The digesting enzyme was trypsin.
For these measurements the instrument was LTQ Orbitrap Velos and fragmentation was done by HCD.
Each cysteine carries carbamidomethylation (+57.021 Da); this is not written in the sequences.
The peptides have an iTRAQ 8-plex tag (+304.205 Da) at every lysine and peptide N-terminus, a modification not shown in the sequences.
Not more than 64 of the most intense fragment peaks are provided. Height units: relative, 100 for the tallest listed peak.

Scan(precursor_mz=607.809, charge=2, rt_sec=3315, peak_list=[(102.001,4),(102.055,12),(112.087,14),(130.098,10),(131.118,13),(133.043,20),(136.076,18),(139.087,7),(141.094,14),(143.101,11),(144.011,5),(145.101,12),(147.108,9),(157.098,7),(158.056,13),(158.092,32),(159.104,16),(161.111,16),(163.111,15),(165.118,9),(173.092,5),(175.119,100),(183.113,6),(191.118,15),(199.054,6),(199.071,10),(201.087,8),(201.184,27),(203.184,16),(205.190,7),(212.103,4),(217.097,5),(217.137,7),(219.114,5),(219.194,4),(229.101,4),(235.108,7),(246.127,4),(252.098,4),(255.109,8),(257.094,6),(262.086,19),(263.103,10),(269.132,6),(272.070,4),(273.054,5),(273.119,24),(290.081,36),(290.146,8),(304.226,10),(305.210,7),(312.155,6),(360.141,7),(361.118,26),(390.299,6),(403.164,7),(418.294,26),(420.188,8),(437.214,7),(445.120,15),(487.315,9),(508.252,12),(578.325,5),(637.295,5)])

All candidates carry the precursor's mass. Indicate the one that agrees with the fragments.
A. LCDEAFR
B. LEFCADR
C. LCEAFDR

C, that is, LCEAFDR.

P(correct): 0.99
Fragment annotation: y(1)+ at 175.119 | y(2)+ at 290.146 | y(3)+ at 437.214 | y(4)+ at 508.252 | y(5)+ at 637.295 | b(1)+ at 418.294 | b(2)+ at 578.325 | y(1)-NH3+ at 158.092 | y(2)-NH3+ at 273.119 | y(3)-NH3+ at 420.188 | a(1)+ at 390.299 | int. CEA at 361.118 | imm E at 102.055 | imm R-NH3 at 112.087 | imm C(cam) at 133.043 | tag ion at 305.210